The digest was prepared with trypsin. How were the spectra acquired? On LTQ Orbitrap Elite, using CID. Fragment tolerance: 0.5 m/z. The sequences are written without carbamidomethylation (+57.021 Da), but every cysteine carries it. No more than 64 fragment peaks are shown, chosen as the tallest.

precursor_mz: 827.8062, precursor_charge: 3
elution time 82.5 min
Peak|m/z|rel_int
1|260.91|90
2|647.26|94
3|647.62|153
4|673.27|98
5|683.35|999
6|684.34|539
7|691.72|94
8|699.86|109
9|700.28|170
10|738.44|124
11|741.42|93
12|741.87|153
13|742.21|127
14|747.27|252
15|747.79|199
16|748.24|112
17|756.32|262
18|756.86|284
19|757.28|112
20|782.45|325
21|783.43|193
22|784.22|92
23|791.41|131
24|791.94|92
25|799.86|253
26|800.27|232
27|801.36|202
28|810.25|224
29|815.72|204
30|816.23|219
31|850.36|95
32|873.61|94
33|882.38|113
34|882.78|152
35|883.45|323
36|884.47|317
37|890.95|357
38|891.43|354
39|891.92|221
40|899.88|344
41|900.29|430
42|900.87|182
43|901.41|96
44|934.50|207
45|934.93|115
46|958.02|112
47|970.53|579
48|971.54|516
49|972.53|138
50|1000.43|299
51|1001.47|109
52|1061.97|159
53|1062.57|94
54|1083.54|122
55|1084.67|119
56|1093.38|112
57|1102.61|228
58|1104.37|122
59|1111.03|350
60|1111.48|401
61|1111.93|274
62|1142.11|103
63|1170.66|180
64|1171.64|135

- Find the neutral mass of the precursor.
  The neutral mass is 2480.397 Da, from (m/z − 1.00728) × 3.

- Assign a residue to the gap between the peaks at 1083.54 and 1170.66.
  The gap amounts to 87.12; the matching residue is serine (S) at residue mass 87.03.

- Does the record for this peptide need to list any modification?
  Modifications to report: none.

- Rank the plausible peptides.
  AKPNNYIAQPTLSLSTVPILVNK
Confidence: 0.99
Other possibilities: none in contention

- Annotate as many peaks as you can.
  y6+ at 683.35, y7+ at 782.45, y8+ at 883.45, y9+ at 970.53, y10+ at 1083.54, y11+ at 1170.66, y14++ at 741.87, y20++ at 1093.38, y21++ at 1142.11, b9+ at 1000.43, b13++ at 700.28, b14++ at 756.86, b15++ at 799.86, b16++ at 850.36, b17++ at 900.29, b20++ at 1061.97, b21++ at 1111.48, b12-H2O++ at 647.26, b17-H2O++ at 890.95, y6+ 13C at 684.34, y7+ 13C at 783.43, b9+ 13C at 1001.47, y11+ 13C at 1171.64